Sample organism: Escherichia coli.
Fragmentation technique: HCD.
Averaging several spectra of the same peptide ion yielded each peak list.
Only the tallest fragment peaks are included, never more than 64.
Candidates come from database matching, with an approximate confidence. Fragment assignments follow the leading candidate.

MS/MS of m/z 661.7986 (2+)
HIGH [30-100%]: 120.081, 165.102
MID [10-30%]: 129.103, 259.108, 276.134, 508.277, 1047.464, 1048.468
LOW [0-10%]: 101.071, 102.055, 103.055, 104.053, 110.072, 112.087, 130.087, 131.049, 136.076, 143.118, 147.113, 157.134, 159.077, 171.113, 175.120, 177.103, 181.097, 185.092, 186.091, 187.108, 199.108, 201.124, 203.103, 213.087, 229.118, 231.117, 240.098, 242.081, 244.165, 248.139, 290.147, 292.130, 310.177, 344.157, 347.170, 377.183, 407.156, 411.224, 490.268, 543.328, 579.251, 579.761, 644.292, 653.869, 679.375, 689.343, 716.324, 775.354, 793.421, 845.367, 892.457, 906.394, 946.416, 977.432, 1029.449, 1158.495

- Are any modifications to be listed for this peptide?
  Yes, namely nitration on Y6.

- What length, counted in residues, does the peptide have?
  The peptide is 10 residues long.

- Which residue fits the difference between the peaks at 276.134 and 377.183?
  The step is 101.049; threonine (T) has residue mass 101.048 and matches it.

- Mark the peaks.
  - y1, 147.113
- y2, 310.177
- y3, 411.224
- y4, 508.277
- y5, 716.324
- y6, 845.367
- y7, 946.416
- y8, 1047.464
- b2, 276.134
- b3, 377.183
- y1-H2O, 129.103
- y1-NH3, 130.087
- y4-H2O, 490.268
- y8-H2O, 1029.449
- b2-NH3, 259.108
- a2, 248.139
- internal-PT-CO, 171.113
- internal-PT-H2O, 181.097
- internal-TT-H2O, 185.092
- internal-PT, 199.108
- internal-TT, 203.103
- internal-Y[Nitro]PT, 407.156
- Q immonium, 101.071
- E immonium, 102.055
- F immonium, 120.081
- Y immonium, 136.076
- y8 isotope, 1048.468

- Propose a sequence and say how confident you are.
  FQTTEY[Nitro]PTYK [99%]

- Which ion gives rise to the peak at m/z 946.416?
  Peak at m/z 946.416, assigned y7: the last 7 residues (TEYPTYK), charge 1+.

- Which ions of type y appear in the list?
  y1, y2, y3, y4, y5, y6, y7 and y8.

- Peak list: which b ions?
  b2 and b3.